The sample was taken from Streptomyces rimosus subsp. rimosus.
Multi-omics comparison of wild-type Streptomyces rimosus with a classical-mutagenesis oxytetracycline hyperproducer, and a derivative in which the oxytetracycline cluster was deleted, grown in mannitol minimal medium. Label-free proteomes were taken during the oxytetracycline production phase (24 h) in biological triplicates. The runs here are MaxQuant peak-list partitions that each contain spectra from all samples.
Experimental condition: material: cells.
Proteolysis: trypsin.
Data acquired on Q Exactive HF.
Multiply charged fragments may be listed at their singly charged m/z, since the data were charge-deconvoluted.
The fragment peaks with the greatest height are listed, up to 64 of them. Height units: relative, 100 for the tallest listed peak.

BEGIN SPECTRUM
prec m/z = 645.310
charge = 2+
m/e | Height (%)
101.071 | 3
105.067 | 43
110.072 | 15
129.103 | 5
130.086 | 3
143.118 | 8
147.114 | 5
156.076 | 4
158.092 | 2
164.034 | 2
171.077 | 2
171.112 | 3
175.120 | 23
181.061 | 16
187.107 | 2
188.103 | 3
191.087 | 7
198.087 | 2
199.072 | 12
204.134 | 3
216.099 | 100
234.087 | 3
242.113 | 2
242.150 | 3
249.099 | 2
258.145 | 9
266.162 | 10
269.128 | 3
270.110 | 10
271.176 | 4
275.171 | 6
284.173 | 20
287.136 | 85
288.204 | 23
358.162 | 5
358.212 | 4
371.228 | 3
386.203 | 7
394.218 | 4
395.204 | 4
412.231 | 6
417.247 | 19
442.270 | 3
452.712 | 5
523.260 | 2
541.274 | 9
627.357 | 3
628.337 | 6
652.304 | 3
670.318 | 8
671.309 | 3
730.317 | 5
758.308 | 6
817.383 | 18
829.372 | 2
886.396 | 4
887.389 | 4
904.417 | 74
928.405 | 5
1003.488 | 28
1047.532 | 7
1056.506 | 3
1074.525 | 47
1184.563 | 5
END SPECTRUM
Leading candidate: SQAVSFEEQHK - secure
Mods: none; Elemental formula: C55H84N16O20; Share of listed intensity explained: 71%; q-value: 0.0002; From protein: Thiol:disulfide interchange protein CycY (cycY, A0ABY3Z4K3); Organism: Streptomyces rimosus; Neutral mass: 1288.605 Da; Order not fixed by the main ion series: S1-Q2
Assignments: y1 (147.11) | y2 (284.17) | y3 (412.23) | y4 (541.27) | y5 (670.32) | y6 (817.38) | y7 (904.42) | y7^2 (452.71) | y8 (1003.49) | y9 (1074.53) | b2 (216.10) | b3 (287.14) | b4 (386.20) | y1-H2O (129.10) | y1-NH3 (130.09) | y2-H2O (266.16) | y3-H2O (394.22) | y3-NH3 (395.20) | y4-H2O (523.26) | y5-H2O (652.30) | y7-NH3 (887.39) | y9-H2O (1056.51) | y10-H2O (1184.56) | b2-H2O (198.09) | b2-NH3 (199.07) | b3-H2O (269.13) | b3-NH3 (270.11) | a2 (188.10) | a4 (358.21) | int. AV-CO (143.12) | int. AV (171.11) | int. VS (187.11) | int. AVS (258.15) | imm Q (101.07) | imm H (110.07)